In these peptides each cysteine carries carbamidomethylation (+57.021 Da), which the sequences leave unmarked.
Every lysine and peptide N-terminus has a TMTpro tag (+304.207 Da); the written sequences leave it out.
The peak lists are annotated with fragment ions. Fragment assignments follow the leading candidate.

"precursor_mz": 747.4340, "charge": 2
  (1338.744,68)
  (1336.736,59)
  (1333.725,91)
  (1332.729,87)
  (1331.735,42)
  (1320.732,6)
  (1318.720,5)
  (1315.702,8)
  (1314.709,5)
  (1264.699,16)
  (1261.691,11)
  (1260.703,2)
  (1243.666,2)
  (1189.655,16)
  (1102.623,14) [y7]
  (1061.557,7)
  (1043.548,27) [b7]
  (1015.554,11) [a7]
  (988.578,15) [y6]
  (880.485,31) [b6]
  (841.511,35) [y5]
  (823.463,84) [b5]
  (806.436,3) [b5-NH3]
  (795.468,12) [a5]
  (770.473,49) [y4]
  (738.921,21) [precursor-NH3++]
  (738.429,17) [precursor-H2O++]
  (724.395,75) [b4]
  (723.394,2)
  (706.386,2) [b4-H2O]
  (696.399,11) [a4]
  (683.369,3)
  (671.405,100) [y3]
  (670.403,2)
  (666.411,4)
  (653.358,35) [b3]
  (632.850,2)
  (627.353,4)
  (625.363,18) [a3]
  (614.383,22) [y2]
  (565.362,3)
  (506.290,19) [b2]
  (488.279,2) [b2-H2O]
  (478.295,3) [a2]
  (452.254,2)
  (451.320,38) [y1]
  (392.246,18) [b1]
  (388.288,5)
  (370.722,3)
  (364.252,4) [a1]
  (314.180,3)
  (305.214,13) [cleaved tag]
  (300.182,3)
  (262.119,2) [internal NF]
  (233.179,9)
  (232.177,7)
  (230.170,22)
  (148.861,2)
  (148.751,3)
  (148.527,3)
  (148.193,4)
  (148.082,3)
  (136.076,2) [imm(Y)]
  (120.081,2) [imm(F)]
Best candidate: SNFAVGYK (confident)
PTMs: only the fixed ones | Calculated monoisotopic mass: 1492.8535 Da | Explained intensity: 57% | Backbone bonds with an ion: 7 of 7 | Protein's organism: Mus musculus | Cleavage: one end was not made by the enzyme | Order not shown by the fragments: none

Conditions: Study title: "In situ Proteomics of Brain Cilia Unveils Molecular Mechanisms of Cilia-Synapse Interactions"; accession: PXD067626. The sample was sourced from Mus musculus. Sample conditions: extract: streptavidin-enriched biotinylated proteins; fraction: fraction 9. Proteins were subjected to digestion with trypsin. The peptide ions were fragmented by HCD.